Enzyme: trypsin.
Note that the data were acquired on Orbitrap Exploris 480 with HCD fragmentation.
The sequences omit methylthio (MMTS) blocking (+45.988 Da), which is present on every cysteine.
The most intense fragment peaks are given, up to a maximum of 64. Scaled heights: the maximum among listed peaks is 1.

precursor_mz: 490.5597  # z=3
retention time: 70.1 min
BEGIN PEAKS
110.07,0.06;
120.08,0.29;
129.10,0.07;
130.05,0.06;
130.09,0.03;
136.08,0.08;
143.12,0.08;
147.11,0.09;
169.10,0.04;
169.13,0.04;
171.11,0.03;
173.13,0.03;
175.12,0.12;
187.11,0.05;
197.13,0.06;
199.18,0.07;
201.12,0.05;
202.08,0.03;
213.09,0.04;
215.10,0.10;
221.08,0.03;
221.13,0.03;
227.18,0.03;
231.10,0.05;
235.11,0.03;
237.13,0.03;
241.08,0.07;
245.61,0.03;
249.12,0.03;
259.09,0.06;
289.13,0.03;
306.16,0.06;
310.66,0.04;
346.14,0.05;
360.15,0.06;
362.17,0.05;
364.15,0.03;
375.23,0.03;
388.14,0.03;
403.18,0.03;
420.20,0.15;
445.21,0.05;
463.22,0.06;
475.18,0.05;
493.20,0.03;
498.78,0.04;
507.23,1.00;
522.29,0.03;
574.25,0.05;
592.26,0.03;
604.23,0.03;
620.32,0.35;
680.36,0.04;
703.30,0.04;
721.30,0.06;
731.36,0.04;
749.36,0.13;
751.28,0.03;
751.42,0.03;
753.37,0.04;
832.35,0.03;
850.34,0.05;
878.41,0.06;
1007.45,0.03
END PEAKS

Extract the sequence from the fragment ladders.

Converting the precursor at m/z 490.5597 (3+) to neutral mass gives 1468.657 Da.

y ions read from the C-terminal end; the starting point is water plus a proton (19.018):
y1 175.12: +156.10 = R
y2 306.16: +131.04 = M
y3 420.20: +114.04 = N
y4 507.23: +87.03 = S
y5 620.32: +113.09 = L/I
y6 749.36: +129.04 = E
y7 878.41: +129.05 = E
y8 1007.45: +129.04 = E
Between the last y ion and the whole peptide (MH+): 462.21 = a stretch that the mass alone does not identify

The b ions, taken from the N-terminus, build up from a proton (1.007):
b2 215.10: +214.09 = a gap, perhaps D + V
b3 362.17: +147.07 = F
b4 463.22: +101.05 = T
b5 592.26: +129.04 = E
b6 721.30: +129.04 = E
b7 850.34: +129.04 = E

The steps fix [214.09 Da]FTEEELSNMR, where a mass stands for residues that they leave open. Mass does not tell L from I, so L stands for either.

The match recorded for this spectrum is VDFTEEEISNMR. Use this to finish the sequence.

VD weighs 214.095, for the gap of 214.09.
The peptide's calculated mass is 1468.650 Da.

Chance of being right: 99%
Explained peaks: 120.08 is imm. F | 173.13 is internal-IS-CO | 175.12 is y(1) | 187.11 is a(2) | 201.12 is internal-IS | 202.08 is internal-SN | 213.09 is internal-TE-H2O | 215.10 is b(2) | 221.13 is internal-FT-CO | 231.10 is internal-TE | 241.08 is internal-EE-H2O | 245.61 is y(4)-NH3(2+) | 249.12 is internal-FT | 259.09 is internal-EE | 289.13 is y(2)-NH3 | 306.16 is y(2) | 310.66 is y(5)(2+) | 346.14 is internal-DFT-H2O | 362.17 is b(3) | 364.15 is internal-DFT | 403.18 is y(3)-NH3 | 420.20 is y(3) | 445.21 is b(4)-H2O | 463.22 is b(4) | 493.20 is internal-DFTE | 507.23 is y(4) | 574.25 is b(5)-H2O | 592.26 is b(5) | 620.32 is y(5) | 703.30 is b(6)-H2O | 721.30 is b(6) | 749.36 is y(6) | 850.34 is b(7) | 878.41 is y(7) | 1007.45 is y(8)